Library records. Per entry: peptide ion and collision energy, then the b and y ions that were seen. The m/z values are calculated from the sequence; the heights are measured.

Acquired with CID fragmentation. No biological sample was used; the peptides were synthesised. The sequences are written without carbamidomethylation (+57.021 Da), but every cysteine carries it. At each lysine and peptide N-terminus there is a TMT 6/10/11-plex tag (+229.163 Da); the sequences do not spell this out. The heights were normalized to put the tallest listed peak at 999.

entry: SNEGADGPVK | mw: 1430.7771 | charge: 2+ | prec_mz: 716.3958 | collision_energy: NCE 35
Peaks
317.202; 20 b1+ / 376.276; 130 y1+ / 431.245; 30 b2+ / 475.344; 10 y2+ / 560.288; 100 b3+
572.397; 40 y3+ / 617.309; 40 b4+ / 629.418; 999 y4+ / 688.346; 50 b5+ / 744.445; 40 y5+
803.373; 949 b6+ / 815.482; 20 y6+ / 860.395; 40 b7+ / 872.504; 90 y7+ / 1001.547; 20 y8+
1056.516; 60 b9+ / 1115.589; 20 y9+

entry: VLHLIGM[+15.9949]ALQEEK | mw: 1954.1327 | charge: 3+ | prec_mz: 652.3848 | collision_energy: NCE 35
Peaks
290.194; 80 b3++ / 329.239; 10 b1+ / 346.736; 150 b4++ / 376.276; 260 y1+ / 381.713; 20 y4++
403.279; 70 b5++ / 431.789; 140 b6++ / 438.255; 20 y5++ / 442.323; 50 b2+ / 473.774; 80 y6++
505.318; 959 y2+ / 540.826; 999 b8++ / 547.292; 20 y7++ / 575.802; 70 y8++ / 579.382; 170 b3+
597.367; 689 b9++ / 632.344; 70 y9++ / 634.361; 589 y3+ / 661.397; 210 b10++ / 688.886; 40 y10++
692.466; 120 b4+ / 725.918; 559 b11++ / 757.416; 10 y11++ / 762.419; 619 y4+ / 790.439; 200 b12++
805.550; 180 b5+ / 862.571; 60 b6+ / 875.504; 240 y5+ / 946.541; 90 y6+ / 1009.607; 30 b7+
1080.644; 30 b8+ / 1093.576; 10 y7+ / 1150.598; 70 y8+ / 1193.728; 40 b9+

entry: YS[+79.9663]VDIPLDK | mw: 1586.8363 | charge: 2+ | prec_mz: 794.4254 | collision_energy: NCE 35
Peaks
376.276; 370 y1+ / 393.234; 70 b1+ / 491.303; 50 y2+ / 560.232; 40 b2+ / 604.387; 20 y3+
659.300; 70 b3+ / 701.440; 999 y4+ / 774.327; 240 b4+ / 814.524; 420 y5+ / 887.411; 350 b5+
929.551; 170 y6+ / 1028.619; 200 y7+ / 1097.548; 70 b7+ / 1195.617; 10 y8+ / 1212.575; 120 b8+

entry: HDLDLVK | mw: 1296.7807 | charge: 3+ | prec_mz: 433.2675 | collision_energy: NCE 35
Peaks
238.176; 80 y2++ / 241.632; 20 b2++ / 294.718; 60 y3++ / 298.174; 100 b3++ / 352.231; 20 y4++
355.687; 480 b4++ / 367.229; 20 b1+ / 376.276; 999 y1+ / 412.229; 959 b5++ / 461.763; 529 b6++
475.344; 729 y2+ / 482.256; 60 b2+ / 588.428; 110 y3+ / 595.340; 70 b3+ / 703.455; 100 y4+
710.367; 270 b4+ / 823.451; 150 b5+